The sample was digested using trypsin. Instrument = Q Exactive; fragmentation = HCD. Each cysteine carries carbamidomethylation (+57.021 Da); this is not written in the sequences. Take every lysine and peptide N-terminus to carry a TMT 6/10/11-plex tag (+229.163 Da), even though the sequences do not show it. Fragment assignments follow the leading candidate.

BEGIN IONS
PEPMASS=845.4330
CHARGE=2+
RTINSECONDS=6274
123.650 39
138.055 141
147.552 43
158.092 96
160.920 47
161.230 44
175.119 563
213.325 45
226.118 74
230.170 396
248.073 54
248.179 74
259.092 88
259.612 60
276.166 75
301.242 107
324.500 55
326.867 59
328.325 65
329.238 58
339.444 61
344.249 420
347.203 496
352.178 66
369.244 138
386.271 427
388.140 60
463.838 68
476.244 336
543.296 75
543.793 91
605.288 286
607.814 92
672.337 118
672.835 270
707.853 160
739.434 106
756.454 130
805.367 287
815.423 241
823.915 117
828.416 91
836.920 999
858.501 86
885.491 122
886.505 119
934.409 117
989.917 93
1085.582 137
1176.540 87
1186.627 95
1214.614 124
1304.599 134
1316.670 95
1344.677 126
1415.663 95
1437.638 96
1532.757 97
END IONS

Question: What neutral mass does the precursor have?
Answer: 1688.851 Da, which is the difference m/z − 1.00728 multiplied by 2.

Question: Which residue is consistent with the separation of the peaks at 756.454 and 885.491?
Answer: It works out to 129.037, which fits glutamate (E) (residue mass 129.043).

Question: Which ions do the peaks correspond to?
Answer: 836.92 precursor-NH3++; 175.12 y1; 347.20 y3; 386.27 b1; 230.17 tag ion; 476.24 y4; 805.37 y7; 605.29 y5; 707.85 b10++; 1085.58 b7; 1304.60 y11; 756.45 b4; 1214.61 b8; 885.49 b5; 672.34 b9++; 934.41 y8; 739.43 b4-NH3; 158.09 y1-NH3; 1186.63 a8; 607.81 b8++; 543.79 b7++ M+1; 259.09 int. EE; 1176.54 y10; 543.30 b7++; 276.17 y2

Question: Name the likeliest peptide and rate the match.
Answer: RQLEEAEEEATR 0.99

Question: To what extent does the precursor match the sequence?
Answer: Against the calculated m/z of 845.4339, the error is -1.1 ppm.

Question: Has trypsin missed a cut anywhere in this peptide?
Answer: Missed cleavage count: 1; located after R1.